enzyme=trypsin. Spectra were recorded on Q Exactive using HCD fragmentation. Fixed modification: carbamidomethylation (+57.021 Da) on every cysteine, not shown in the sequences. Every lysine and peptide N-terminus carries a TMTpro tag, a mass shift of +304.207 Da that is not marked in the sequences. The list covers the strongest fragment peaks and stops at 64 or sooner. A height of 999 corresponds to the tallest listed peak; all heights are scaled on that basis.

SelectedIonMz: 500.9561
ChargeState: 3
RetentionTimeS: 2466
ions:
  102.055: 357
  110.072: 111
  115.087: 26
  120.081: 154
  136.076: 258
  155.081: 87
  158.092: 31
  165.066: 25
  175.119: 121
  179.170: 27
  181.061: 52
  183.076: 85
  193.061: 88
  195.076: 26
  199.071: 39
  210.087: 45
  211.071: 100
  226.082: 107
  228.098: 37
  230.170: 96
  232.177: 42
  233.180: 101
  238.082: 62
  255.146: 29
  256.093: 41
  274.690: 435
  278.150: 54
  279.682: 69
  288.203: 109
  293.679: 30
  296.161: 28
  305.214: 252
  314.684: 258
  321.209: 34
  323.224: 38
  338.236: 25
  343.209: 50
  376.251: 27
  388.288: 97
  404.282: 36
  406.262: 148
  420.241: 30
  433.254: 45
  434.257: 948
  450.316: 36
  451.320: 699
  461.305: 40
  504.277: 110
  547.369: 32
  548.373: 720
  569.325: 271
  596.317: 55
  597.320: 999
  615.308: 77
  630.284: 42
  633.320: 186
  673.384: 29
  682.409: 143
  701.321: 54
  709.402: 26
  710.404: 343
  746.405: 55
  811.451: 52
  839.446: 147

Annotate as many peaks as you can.
451.320 (y1); 548.373 (y2); 274.690 (y2++); 434.257 (b1); 597.320 (b2); 710.404 (b3); 839.446 (b4); 406.262 (a1); 569.325 (a2); 682.409 (a3); 811.451 (a4); 102.055 (immonium E); 136.076 (immonium Y); 305.214 (whole tag)

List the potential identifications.
- EYLENPK: confident, 98%

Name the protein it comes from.
Cytochrome c (CYCS, P99999), residues 67 to 73 (not unique: other genes encoding it, 2).

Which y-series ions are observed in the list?
y1 and y2.

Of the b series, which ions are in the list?
b1, b2, b3 and b4.